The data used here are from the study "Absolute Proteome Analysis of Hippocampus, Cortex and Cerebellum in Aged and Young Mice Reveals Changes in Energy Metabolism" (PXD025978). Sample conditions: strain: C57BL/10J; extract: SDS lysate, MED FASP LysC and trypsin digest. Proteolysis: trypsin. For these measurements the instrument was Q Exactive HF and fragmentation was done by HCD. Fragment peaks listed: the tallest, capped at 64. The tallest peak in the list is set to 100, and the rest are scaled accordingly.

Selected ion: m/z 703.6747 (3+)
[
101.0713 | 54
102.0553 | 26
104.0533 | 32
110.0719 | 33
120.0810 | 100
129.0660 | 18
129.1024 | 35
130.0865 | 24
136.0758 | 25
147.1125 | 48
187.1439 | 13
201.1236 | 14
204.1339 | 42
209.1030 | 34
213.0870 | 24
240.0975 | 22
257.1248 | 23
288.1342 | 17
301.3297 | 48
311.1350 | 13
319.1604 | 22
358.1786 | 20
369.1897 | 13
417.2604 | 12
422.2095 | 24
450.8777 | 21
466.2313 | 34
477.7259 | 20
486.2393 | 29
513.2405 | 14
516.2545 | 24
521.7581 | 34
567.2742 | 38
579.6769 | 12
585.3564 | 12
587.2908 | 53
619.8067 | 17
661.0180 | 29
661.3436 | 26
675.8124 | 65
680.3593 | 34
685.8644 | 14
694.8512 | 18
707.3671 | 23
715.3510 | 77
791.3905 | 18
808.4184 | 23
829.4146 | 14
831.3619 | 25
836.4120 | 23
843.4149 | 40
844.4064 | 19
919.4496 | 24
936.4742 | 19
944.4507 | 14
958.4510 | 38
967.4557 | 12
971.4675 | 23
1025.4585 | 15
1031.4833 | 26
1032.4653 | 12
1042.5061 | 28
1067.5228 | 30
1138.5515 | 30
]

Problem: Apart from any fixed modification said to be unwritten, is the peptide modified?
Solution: No, nothing to report.

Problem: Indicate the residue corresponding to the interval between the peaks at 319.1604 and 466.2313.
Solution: The residue mass of phenylalanine (F) is 147.0684, which matches the gap of 147.0709.

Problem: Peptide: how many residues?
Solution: 18 amino acid residues.

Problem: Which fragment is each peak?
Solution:
147.11  y1
204.13  y2
319.16  y3
466.23  y4
567.27  y5
680.36  y6
808.42  y7
936.47  y8
1067.52  y9
1138.55  y10
369.19  b3
516.25  b4
587.29  b5
715.35  b6
358.18  b6++
843.41  b7
422.21  b7++
971.47  b8
486.24  b8++
1042.51  b9
521.76  b9++
129.10  y1-H2O
130.09  y1-NH3
791.39  y7-NH3
919.45  y8-NH3
477.73  b8-NH3++
513.24  b9-NH3++
944.45  b16-H2O++
213.09  int PD
257.12  int QQ
101.07  immonium Q
104.05  immonium M
120.08  immonium F

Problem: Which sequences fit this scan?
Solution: RPDFAQQQAMQQLTFDGK, probability 99%

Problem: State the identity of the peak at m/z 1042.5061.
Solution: m/z 1042.5061 is due to b9, that is, the first 9 residues (RPDFAQQQA), charge 1+.

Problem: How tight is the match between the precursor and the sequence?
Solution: -4.1 ppm, based on a calculated m/z of 703.6776.

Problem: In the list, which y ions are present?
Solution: y1, y2, y3, y4, y5, y6, y7, y8, y9 and y10.

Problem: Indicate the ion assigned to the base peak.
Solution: m/z 120.0810 is identified as immonium F, representing the immonium ion of phenylalanine.